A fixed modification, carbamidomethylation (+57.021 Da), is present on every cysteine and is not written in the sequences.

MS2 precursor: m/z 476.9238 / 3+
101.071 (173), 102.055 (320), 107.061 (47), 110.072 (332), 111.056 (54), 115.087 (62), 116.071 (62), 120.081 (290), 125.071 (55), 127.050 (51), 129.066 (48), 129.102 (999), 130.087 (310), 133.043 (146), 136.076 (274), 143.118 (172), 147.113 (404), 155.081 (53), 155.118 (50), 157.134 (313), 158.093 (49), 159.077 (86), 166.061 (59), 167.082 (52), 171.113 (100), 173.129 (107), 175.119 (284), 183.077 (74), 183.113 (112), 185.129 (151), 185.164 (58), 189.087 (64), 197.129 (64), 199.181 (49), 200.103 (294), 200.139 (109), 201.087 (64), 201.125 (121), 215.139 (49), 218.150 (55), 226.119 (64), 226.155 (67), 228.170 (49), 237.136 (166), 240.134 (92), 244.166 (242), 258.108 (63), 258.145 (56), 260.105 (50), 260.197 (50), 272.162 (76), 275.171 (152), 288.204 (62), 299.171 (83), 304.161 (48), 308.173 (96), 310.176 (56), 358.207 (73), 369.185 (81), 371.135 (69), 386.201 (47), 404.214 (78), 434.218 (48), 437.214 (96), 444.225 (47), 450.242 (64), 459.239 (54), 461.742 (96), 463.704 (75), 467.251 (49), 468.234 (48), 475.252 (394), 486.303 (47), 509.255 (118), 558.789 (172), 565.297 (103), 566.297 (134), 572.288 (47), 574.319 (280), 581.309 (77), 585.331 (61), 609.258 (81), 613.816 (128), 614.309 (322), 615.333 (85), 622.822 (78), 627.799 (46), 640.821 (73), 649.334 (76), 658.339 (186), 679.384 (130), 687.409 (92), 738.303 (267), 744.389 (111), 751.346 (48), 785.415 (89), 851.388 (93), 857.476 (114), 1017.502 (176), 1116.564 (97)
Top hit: IAQVCLEEKNPK, probability 0.99
Mods: only the fixed ones
Molecular formula: C61H105N17O20S
Calculated monoisotopic mass: 1427.7443 Da
Error: +3.7 ppm
Cleavages seen: 11 of 11
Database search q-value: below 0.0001
Neutral mass: 1427.750 Da
Residues whose order the peaks leave open: none
Ion assignments: y1-H2O 129.102 | y1 147.113 | y10-NH3++ 614.309 | imm E 102.055 | a2 157.134 | y1-NH3 130.087 | y2 244.166 | y11++ 658.339 | y8 1017.502 | imm Q 101.071 | y9++ 558.789 | b2 185.129 | imm C(cam) 133.043 | y10-H2O++ 613.816 | y8++ 509.255 | y7 857.476 | y6 744.389 | y9 1116.564 | y5++ 308.173 | y5-H2O++ 299.171 | y10++ 622.822 | y11-H2O++ 649.334 | y3 358.207 | y2-H2O 226.155 | b5 572.288 | y4 486.303

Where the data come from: The study's record names Homo sapiens and Mus musculus. The proteins had been digested by trypsin. The mass spectrometer used was Q Exactive, with HCD as the fragmentation method.